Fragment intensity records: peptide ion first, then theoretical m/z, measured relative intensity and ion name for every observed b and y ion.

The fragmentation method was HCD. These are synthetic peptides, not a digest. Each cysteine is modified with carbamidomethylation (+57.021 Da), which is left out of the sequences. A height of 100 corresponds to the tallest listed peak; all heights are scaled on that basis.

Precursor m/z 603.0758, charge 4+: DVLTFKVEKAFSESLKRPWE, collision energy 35
- (148.060, 5) y1
- (215.103, 56) b2
- (328.187, 6) b3
- (414.740, 1) y6(2+)
- (429.234, 3) b4
- (431.193, 6) y3
- (458.256, 9) y7(2+)
- (493.265, 1) y12(3+)
- (522.777, 3) y8(2+)
- (566.293, 6) y9(2+)
- (569.302, 1) y14(3+)
- (587.294, 6) y4
- (612.000, 17) y15(3+)
- (639.828, 8) y10(2+)
- (661.023, 28) y16(3+)
- (675.346, 14) y11(2+)
- (683.374, 4) b12(2+)
- (694.705, 67) y17(3+)
- (715.389, 10) y5
- (732.400, 100) y18(3+)
- (739.394, 10) y12(2+)
- (803.915, 12) y13(2+)
- (828.473, 3) y6
- (853.449, 18) y14(2+)
- (915.505, 5) y7
- (917.497, 10) y15(2+)
- (991.031, 5) y16(2+)
- (1044.547, 1) y8
- (1131.579, 3) y9

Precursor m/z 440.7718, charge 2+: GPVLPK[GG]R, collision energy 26
- (155.081, 21) b2
- (175.119, 4) y1
- (254.150, 36) b3
- (314.200, 2) y4(2+)
- (367.234, 10) b4
- (412.261, 4) y6(2+)
- (417.257, 2) y2
- (514.310, 100) y3
- (627.394, 38) y4
- (726.462, 20) y5

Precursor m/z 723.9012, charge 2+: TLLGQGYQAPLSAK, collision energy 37
- (147.113, 11) y1
- (215.139, 87) b2
- (218.150, 9) y2
- (305.182, 35) y3
- (328.223, 6) b3
- (385.245, 3) b4
- (418.266, 6) y4
- (515.319, 100) y5
- (586.356, 33) y6
- (714.414, 8) y7
- (877.478, 6) y8
- (934.499, 19) y9
- (1062.558, 2) y10
- (1119.579, 13) y11
- (1232.663, 4) y12

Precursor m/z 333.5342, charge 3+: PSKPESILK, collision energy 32
- (147.113, 90) y1
- (157.097, 19) b3(2+)
- (185.092, 16) b2
- (260.197, 64) y2
- (270.145, 3) b5(2+)
- (295.181, 8) y5(2+)
- (313.187, 33) b3
- (313.661, 11) b6(2+)
- (343.708, 21) y6(2+)
- (370.203, 3) b7(2+)
- (373.281, 14) y3
- (407.755, 2) y7(2+)
- (451.271, 2) y8(2+)
- (460.313, 37) y4
- (539.282, 6) b5
- (589.356, 15) y5
- (626.314, 19) b6
- (686.408, 100) y6
- (739.398, 6) b7

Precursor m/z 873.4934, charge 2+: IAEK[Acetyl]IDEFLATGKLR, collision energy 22
- (175.119, 11) y1
- (288.203, 9) y2
- (473.319, 27) y4
- (484.277, 42) b4
- (574.367, 14) y5
- (575.317, 43) y10(2+)
- (597.361, 30) b5
- (645.404, 42) y6
- (712.388, 28) b6
- (716.912, 15) y12(2+)
- (758.488, 25) y7
- (781.433, 83) y13(2+)
- (816.951, 46) y14(2+)
- (905.557, 29) y8
- (988.499, 11) b8
- (1034.599, 41) y9
- (1149.626, 100) y10
- (1262.710, 48) y11
- (1571.868, 8) b14

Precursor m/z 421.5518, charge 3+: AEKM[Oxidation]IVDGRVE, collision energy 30
- (148.060, 4) y1
- (201.087, 5) b2
- (238.612, 2) b4(2+)
- (247.129, 2) y2
- (295.154, 1) b5(2+)
- (329.182, 8) b3
- (460.251, 31) y4
- (476.217, 13) b4
- (531.784, 6) y9(2+)
- (575.278, 100) y5
- (589.301, 22) b5
- (674.347, 13) y6
- (787.431, 4) y7
- (934.466, 1) y8

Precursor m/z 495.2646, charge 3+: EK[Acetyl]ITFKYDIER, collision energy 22
- (175.119, 1) y1
- (300.155, 5) b2
- (304.162, 3) y2
- (348.172, 4) y5(2+)
- (395.229, 17) b6(2+)
- (412.219, 13) y6(2+)
- (413.239, 2) b3
- (417.246, 6) y3
- (485.753, 22) y7(2+)
- (532.273, 11) y4
- (536.277, 100) y8(2+)
- (592.819, 84) y9(2+)
- (677.872, 3) y10(2+)
- (695.336, 12) y5
- (789.451, 2) b6
- (823.431, 2) y6

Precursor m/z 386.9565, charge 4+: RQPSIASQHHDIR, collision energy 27
- (175.119, 9) y1
- (235.130, 17) b4(2+)
- (270.648, 4) y4(2+)
- (285.167, 60) b2
- (288.203, 96) y2
- (298.151, 2) y7(3+)
- (321.830, 5) y8(3+)
- (339.178, 16) y5(2+)
- (403.230, 9) y3
- (420.886, 3) y11(3+)
- (446.723, 40) y7(2+)
- (469.252, 67) b4
- (482.241, 100) y8(2+)
- (538.783, 31) y9(2+)
- (540.289, 28) y4
- (582.336, 19) b5
- (653.373, 1) b6
- (805.406, 2) y6
- (892.438, 4) y7
- (963.476, 2) y8